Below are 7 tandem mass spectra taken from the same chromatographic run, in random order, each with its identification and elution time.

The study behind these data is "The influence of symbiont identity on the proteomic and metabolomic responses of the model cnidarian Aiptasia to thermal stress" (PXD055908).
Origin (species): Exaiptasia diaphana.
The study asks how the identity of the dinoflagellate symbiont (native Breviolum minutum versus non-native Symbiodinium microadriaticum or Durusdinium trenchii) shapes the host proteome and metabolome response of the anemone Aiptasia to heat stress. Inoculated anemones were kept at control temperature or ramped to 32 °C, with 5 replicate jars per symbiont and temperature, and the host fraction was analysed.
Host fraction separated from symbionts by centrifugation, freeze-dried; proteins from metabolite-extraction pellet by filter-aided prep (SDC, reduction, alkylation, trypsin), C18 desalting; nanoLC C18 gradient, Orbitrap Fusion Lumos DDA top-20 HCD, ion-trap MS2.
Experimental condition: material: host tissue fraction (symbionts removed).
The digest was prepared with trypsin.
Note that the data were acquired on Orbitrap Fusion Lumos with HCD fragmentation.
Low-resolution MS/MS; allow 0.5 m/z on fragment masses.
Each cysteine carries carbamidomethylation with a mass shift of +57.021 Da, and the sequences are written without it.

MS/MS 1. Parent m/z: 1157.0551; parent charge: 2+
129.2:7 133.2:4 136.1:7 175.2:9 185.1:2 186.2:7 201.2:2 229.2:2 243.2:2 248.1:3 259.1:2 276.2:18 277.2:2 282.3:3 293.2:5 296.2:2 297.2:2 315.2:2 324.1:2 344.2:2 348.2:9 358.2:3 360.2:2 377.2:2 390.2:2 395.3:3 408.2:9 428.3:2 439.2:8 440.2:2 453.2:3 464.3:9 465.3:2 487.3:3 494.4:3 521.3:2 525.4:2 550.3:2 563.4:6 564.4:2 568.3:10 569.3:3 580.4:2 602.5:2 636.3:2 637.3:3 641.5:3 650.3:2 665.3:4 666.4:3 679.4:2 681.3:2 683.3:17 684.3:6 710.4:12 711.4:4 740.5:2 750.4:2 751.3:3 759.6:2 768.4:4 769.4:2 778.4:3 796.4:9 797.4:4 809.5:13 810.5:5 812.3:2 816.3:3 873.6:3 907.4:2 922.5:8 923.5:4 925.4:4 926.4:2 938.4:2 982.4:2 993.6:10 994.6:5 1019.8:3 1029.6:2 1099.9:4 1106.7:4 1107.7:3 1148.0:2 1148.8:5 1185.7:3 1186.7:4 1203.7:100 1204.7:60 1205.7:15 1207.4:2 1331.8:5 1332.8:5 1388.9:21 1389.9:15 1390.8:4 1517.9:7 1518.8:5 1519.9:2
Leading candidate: DCYEDLEGKPLAIVFVSSDR [almost certain, 99%]
Fragment annotation:
imm Y: 136.1
y1: 175.2
a2: 248.1
b2: 276.2
y3: 377.2
b3: 439.2
b3 isotope: 440.2
y4: 464.3
y4 isotope: 465.3
b4-H2O: 550.3
y5: 563.4
y5 isotope: 564.4
b4: 568.3
b4 isotope: 569.3
b5-H2O: 665.3
b5: 683.3
b5 isotope: 684.3
y6: 710.4
y6 isotope: 711.4
a6: 768.4
b6-H2O: 778.4
b6: 796.4
b6 isotope: 797.4
y7: 809.5
y7 isotope: 810.5
y16^2+: 873.6
b7-H2O: 907.4
y8: 922.5
y8 isotope: 923.5
b7: 925.4
b7 isotope: 926.4
b8: 982.4
y9: 993.6
y9 isotope: 994.6
y10: 1106.7
y10 isotope: 1107.7
y11-H2O: 1185.7
y11-NH3: 1186.7
y11: 1203.7
y11 isotope: 1204.7
y12: 1331.8
y12 isotope: 1332.8
y13: 1388.9
y13 isotope: 1389.9
y14: 1517.9
y14 isotope: 1518.8
RT (min): 64.6

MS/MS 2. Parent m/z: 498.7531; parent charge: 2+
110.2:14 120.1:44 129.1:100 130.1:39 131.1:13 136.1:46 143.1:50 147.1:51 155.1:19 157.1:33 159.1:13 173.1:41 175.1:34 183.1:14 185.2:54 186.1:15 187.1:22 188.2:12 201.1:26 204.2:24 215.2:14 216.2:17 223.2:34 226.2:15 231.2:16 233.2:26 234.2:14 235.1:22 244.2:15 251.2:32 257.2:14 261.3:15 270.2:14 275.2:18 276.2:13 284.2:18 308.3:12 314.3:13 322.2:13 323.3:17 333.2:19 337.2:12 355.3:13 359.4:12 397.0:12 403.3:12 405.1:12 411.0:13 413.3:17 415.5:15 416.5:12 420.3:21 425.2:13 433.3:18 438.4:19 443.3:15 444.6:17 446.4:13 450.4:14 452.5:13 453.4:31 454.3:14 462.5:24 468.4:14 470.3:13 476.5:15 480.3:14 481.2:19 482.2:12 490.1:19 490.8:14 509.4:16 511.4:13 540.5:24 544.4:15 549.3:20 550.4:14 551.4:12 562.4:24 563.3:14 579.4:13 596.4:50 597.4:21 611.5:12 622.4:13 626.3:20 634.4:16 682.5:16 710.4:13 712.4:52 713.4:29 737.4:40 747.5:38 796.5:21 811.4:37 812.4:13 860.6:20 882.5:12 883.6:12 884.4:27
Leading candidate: EASISAYAGK [almost certain, 99%]
Fragment annotation:
y1-H2O: 129.1
imm Y: 136.1
y1: 147.1
a2: 173.1
b2-H2O: 183.1
b2: 201.1
y2: 204.2
y3-H2O: 257.2
b3-H2O: 270.2
y3: 275.2
y4: 438.4
b5-H2O: 470.3
y5: 509.4
y6: 596.4
y6 isotope: 597.4
y8: 796.5
RT (min): 20.7

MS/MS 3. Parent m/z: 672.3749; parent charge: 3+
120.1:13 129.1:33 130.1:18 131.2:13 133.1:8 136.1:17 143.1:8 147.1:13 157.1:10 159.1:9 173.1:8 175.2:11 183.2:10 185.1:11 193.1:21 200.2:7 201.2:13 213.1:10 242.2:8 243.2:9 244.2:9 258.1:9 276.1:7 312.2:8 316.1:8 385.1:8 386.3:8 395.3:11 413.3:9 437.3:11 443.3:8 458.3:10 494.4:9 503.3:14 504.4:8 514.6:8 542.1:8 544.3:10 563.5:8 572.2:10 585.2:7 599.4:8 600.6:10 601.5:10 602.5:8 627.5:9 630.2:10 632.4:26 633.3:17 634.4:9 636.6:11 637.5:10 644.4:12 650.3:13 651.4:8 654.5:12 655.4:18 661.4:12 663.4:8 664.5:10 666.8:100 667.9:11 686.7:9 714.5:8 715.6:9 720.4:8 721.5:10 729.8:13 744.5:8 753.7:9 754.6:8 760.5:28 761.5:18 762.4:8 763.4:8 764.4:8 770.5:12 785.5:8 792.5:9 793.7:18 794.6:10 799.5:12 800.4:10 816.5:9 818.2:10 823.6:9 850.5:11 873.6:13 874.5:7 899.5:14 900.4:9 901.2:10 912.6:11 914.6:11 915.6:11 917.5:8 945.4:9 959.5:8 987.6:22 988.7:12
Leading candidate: QSTLKEEIVNLKEQLSR [almost certain, 99%]
Fragment annotation:
y1-H2O: 157.1
y1: 175.2
b4-NH3: 413.3
y8^2+: 494.4
y4: 503.3
y10^2+: 600.6
y5: 632.4
prec-H2O^3+: 666.8
y12-H2O^2+: 720.4
y6: 760.5
y13^2+: 793.7
b7-NH3: 799.5
b7: 816.5
y7: 873.6
y7 isotope: 874.5
y8: 987.6
y8 isotope: 988.7
RT (min): 51.3

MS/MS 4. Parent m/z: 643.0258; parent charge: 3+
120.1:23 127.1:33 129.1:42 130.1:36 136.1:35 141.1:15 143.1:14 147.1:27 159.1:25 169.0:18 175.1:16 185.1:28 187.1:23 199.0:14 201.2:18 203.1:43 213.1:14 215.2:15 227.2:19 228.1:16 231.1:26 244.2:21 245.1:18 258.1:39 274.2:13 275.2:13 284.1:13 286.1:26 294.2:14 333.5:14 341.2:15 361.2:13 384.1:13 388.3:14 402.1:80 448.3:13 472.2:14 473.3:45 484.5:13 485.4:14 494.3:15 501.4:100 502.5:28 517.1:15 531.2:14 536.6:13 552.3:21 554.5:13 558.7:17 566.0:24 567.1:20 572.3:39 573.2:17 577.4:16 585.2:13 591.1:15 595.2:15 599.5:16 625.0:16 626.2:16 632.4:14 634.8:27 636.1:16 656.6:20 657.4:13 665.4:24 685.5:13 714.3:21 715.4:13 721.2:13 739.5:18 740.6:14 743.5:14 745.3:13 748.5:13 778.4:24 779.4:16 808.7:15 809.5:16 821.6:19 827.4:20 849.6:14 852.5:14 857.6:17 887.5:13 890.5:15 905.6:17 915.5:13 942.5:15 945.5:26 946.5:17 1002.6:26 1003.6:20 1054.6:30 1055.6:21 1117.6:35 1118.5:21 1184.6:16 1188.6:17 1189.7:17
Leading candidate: VWTEVKNQDLNVLLQK [almost certain, 99%]
Fragment annotation:
y1-H2O: 129.1
y1: 147.1
imm W: 159.1
a2: 258.1
y2: 275.2
b2: 286.1
y3: 388.3
y4: 501.4
y4 isotope: 502.5
y6 or b12^2+: 714.3
b6: 743.5
y14^2+: 821.6
y7 or b14^2+: 827.4
y8: 942.5
y10: 1184.6
RT (min): 51.7

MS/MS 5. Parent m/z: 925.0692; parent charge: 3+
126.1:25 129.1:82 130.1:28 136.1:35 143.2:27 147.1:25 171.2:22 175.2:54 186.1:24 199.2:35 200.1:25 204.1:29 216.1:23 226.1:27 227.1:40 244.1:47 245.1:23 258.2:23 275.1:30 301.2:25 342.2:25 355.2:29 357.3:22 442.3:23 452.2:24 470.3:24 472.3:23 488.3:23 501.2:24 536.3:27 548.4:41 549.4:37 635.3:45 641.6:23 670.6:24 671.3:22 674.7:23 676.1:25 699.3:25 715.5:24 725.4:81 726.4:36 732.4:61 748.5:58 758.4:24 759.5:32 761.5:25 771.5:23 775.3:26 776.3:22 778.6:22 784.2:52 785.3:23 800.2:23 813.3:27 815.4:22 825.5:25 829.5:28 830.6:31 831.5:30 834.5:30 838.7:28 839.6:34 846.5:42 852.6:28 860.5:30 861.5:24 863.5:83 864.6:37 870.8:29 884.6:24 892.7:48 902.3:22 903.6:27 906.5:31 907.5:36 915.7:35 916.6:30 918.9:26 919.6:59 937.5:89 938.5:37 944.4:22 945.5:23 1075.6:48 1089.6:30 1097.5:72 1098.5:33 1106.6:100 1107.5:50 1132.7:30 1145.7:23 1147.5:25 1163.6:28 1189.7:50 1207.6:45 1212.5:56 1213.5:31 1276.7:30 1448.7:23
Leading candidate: RSEYVIDQDTPEKDCPDGFWCR [almost certain, 99%]
Fragment annotation:
a1: 129.1
imm Y: 136.1
y1: 175.2
a2: 216.1
b2-H2O: 226.1
b2: 244.1
b3-H2O: 355.2
b4: 536.3
b5: 635.3
y16^3+: 676.1
y5: 725.4
y5 isotope: 726.4
b6: 748.5
y12^2+: 784.2
y13-H2O^2+: 825.5
y13^2+: 834.5
b7: 863.5
b7 isotope: 864.6
b15^2+: 918.9
y7: 937.5
y7 isotope: 938.5
b9-NH3: 1089.6
y8: 1097.5
y8 isotope: 1098.5
b9: 1106.6
b9 isotope: 1107.5
b10: 1207.6
y9: 1212.5
y9 isotope: 1213.5
RT (min): 46.1

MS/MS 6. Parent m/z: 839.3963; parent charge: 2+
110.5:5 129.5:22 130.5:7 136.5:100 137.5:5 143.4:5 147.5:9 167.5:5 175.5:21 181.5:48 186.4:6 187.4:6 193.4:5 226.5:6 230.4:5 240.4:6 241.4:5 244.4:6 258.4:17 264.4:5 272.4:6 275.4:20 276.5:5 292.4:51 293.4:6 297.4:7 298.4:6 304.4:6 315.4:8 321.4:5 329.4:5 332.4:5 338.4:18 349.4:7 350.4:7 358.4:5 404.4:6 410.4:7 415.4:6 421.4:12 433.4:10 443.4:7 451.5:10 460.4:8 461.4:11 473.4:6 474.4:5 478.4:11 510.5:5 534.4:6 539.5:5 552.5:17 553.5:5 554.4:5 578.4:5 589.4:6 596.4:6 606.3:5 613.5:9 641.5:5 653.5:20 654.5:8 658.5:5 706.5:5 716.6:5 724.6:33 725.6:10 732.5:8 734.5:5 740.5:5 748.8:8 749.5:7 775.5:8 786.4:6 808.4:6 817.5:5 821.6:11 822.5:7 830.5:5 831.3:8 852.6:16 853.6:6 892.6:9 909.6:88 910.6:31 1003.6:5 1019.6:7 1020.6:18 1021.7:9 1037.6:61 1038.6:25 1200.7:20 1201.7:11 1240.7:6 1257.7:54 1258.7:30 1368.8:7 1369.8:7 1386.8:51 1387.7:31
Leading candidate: YQEGYQGQATTIYR [almost certain, 99%]
Fragment annotation:
b2-NH3: 275.4
b2: 292.4
y2: 338.4
b3-NH3: 404.4
b3: 421.4
y3-H2O: 433.4
y3: 451.5
b4-H2O: 460.4
b4-NH3: 461.4
b4: 478.4
y4-H2O: 534.4
y4: 552.5
y4 isotope: 553.5
a5: 613.5
b5: 641.5
y5: 653.5
y5 isotope: 654.5
y6-H2O: 706.5
y6: 724.6
y6 isotope: 725.6
b7-H2O: 808.4
y7: 852.6
y7 isotope: 853.6
y8-NH3: 892.6
y8: 909.6
y8 isotope: 910.6
y9-H2O: 1019.6
y9-NH3: 1020.6
y9-NH3 isotope: 1021.7
y9: 1037.6
y9 isotope: 1038.6
y10: 1200.7
y10 isotope: 1201.7
y11-NH3: 1240.7
y11: 1257.7
y11 isotope: 1258.7
y12-H2O: 1368.8
y12-NH3: 1369.8
y12: 1386.8
y12 isotope: 1387.7
RT (min): 31.3

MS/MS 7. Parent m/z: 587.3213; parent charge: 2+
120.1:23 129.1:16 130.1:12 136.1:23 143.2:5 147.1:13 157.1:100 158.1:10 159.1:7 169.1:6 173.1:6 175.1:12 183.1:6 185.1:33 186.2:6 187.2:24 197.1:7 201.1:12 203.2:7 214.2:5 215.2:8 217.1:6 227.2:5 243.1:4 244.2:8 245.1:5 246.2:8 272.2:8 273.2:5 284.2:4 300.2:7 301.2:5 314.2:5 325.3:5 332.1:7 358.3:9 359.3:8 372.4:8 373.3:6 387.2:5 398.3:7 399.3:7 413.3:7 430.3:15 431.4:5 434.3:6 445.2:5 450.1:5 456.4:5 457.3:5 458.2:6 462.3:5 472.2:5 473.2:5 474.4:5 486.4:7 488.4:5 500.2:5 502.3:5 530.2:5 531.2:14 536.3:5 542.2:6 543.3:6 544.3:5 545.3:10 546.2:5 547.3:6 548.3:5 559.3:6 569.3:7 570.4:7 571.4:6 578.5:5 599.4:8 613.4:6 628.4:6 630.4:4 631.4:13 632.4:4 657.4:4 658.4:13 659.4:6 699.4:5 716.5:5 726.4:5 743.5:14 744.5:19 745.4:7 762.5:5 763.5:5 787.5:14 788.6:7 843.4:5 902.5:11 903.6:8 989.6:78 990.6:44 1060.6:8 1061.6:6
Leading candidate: AISDELDALVK [almost certain, 99%]
Fragment annotation:
y1-H2O: 129.1
y1: 147.1
a2: 157.1
b2: 185.1
a3: 244.2
y2: 246.2
b3: 272.2
b4: 387.2
y4-NH3: 413.3
y4: 430.3
y4 isotope: 431.4
y5: 545.3
y6: 658.4
y6 isotope: 659.4
b7-H2O: 726.4
b7: 744.5
b7 isotope: 745.4
y7: 787.5
y7 isotope: 788.6
y8: 902.5
y8 isotope: 903.6
y9: 989.6
y9 isotope: 990.6
RT (min): 58.2